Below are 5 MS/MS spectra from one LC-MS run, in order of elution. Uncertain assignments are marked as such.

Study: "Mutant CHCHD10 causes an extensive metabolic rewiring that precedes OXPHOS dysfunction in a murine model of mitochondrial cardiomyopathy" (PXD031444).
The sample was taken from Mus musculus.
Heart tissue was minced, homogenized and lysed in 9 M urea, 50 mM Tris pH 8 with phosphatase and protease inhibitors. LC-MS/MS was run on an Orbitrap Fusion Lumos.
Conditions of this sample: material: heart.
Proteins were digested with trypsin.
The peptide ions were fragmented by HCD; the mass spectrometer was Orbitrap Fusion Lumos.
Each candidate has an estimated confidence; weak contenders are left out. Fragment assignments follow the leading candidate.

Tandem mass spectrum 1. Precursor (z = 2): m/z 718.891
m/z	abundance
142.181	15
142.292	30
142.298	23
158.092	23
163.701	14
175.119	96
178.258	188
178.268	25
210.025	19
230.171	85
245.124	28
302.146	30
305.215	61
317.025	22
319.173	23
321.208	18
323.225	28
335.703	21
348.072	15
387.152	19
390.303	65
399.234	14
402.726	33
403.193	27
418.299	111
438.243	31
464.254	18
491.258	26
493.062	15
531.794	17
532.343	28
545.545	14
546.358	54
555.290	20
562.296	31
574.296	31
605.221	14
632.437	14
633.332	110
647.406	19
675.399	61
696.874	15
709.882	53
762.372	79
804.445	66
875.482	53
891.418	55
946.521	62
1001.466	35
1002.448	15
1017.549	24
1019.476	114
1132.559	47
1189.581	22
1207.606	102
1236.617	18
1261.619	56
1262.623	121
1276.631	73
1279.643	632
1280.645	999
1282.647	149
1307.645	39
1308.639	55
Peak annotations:
| m/z | ion |
|---|---|
| 175.12 | y1 |
| 574.30 | y6 |
| 762.37 | y8 |
| 891.42 | y9 |
| 1019.48 | y10 |
| 418.30 | b1 |
| 546.36 | b2 |
| 675.40 | b3 |
| 158.09 | y1-NH3 |
| 1001.47 | y10-H2O |
| 1002.45 | y10-NH3 |
| 390.30 | a1 |
| 647.41 | a3 |
| 709.88 | parent-H2O 2+ |
| 305.22 | tag ion |
ID: [TMTpro]-LQESTSGTGPR
Match confidence: 65%

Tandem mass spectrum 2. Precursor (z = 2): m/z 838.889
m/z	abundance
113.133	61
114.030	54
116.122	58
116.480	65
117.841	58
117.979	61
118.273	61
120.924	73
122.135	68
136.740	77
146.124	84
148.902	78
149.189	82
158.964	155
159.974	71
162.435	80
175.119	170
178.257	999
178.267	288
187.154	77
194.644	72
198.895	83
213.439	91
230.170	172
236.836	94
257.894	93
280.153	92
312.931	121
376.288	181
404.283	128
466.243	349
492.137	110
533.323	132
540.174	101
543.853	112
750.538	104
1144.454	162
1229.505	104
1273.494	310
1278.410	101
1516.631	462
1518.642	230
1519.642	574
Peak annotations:
| m/z | ion |
|---|---|
| 175.12 | y1 |
| 466.24 | y4 |
| 1144.45 | y10 |
| 1273.49 | y11 |
| 404.28 | b1 |
| 533.32 | b2 |
| 376.29 | a1 |
ID: [TMTpro]-VETC[Carbamidomethyl]GC[Carbamidomethyl]AEGYAR
Match confidence: 75%

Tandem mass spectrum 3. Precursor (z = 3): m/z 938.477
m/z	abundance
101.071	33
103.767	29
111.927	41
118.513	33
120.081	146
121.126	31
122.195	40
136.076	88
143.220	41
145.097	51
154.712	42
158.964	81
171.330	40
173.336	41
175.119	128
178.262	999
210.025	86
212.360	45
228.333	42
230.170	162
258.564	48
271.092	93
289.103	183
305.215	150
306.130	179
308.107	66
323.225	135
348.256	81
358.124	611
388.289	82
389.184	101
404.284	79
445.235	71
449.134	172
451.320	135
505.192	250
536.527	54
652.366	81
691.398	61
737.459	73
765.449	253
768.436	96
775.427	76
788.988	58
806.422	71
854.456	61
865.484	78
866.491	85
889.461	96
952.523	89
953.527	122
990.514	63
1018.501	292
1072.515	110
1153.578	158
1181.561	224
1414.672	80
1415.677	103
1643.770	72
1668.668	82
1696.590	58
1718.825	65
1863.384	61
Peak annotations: -
ID: unidentified

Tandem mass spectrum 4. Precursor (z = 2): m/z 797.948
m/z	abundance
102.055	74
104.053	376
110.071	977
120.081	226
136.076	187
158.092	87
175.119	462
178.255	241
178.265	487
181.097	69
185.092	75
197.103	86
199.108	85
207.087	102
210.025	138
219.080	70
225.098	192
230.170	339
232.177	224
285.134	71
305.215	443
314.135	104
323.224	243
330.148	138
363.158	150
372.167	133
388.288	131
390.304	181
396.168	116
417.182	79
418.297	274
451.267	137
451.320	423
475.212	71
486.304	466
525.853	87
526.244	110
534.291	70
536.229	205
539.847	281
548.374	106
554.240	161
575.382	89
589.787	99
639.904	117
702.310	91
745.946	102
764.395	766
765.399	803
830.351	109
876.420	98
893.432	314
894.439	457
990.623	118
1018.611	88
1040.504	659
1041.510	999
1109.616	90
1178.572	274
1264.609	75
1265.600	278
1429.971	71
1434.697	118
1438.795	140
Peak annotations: -
ID: unidentified

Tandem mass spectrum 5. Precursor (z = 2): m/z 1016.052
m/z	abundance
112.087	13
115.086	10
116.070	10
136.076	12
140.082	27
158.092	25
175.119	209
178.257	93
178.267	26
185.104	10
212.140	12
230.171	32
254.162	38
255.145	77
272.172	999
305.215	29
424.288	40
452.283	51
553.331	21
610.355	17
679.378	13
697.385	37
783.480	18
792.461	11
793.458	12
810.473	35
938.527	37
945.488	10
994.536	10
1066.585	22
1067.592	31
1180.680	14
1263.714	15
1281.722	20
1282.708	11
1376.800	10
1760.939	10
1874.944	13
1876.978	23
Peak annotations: -
ID: unknown
Several fragments fit a peptide of similar m/z: [TMTpro]-FTGSIQQLTIYSDPR/2 at m/z 1015.55, with y1 175.12, y2 272.17, b2 553.33, b3 610.36, b4 697.39, b5 810.47, b6 938.53, b7 1066.59